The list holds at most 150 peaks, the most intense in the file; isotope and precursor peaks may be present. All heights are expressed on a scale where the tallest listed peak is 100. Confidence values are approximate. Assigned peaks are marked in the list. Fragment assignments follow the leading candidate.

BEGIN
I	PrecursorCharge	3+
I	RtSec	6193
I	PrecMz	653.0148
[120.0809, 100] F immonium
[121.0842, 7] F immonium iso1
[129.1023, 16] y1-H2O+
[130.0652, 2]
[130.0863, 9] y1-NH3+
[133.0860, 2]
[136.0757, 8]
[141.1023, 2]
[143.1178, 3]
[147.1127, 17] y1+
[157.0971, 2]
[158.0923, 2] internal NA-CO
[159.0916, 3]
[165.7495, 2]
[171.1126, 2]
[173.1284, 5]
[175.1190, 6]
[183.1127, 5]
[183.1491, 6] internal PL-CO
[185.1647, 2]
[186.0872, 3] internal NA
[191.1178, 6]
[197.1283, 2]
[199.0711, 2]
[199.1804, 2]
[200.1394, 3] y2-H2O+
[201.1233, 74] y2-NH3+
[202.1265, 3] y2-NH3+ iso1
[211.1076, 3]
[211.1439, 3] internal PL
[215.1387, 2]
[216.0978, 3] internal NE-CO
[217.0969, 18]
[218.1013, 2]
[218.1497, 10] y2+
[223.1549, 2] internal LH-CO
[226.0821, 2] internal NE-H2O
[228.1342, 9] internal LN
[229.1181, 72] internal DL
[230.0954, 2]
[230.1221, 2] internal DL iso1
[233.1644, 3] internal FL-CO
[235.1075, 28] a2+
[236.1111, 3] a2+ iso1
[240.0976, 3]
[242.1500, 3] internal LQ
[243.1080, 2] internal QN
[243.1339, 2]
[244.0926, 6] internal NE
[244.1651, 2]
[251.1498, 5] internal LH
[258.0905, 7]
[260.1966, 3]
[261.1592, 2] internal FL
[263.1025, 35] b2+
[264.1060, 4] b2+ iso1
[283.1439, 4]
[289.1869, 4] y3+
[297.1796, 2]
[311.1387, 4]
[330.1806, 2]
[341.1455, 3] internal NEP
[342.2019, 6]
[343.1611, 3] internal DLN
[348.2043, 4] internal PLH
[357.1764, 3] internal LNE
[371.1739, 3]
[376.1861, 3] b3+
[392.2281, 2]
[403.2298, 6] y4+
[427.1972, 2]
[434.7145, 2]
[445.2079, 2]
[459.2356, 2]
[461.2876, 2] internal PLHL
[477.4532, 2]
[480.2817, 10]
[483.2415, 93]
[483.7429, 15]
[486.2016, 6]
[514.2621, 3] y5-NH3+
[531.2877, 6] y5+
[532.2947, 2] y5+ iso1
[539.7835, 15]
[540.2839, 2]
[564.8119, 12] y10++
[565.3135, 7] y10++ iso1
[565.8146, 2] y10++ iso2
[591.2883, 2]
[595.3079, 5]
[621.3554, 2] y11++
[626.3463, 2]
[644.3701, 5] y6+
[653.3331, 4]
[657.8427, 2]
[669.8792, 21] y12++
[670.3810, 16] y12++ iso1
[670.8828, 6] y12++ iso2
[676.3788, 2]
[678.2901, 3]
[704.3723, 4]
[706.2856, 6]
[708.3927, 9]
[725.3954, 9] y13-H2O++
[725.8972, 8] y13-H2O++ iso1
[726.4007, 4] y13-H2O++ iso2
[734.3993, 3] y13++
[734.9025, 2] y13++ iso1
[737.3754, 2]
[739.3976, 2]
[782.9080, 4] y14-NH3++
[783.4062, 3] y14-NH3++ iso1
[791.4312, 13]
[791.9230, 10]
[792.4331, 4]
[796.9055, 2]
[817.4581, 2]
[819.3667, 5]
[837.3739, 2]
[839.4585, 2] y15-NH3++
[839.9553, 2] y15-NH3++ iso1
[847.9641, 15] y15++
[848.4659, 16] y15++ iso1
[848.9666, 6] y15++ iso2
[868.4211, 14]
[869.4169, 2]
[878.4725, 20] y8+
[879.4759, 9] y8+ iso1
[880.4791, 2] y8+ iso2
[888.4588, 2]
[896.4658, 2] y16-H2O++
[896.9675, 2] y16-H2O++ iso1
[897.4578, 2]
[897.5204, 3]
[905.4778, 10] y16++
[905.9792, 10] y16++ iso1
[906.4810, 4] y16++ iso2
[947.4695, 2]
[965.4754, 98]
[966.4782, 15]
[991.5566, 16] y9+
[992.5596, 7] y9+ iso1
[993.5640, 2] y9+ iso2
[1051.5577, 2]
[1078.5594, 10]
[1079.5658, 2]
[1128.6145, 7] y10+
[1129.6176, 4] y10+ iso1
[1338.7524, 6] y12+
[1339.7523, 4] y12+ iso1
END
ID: FDLNEPLHLSFLQNAAK (90%)
PTMs: none; Molecular formula: C90H137N23O26; Calculated monoisotopic mass: 1956.0105 Da; Precursor error: +6.2 ppm; Matched intensity: 59%; Backbone bonds with an ion: 15 of 16; Source protein: Ubiquitin-like modifier-activating enzyme 6 (UBA6, A0AVT1); Residues: 747-763; Taxon: Homo sapiens; Precursor neutral mass: 1956.023 Da; Residues the ladder does not order: S10-F11

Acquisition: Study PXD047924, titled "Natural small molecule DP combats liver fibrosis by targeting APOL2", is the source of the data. The sample was taken from Homo sapiens. The sample: strain: LX-2; material: hepatic stellate cell lysate (in vitro labeling); comparison: 10 µM DP-PT probe versus 10 µM DP-PT probe plus 50 µM DP. Digestion of the proteins employed trypsin. Peptides were fragmented with HCD and the spectra were recorded on Q Exactive.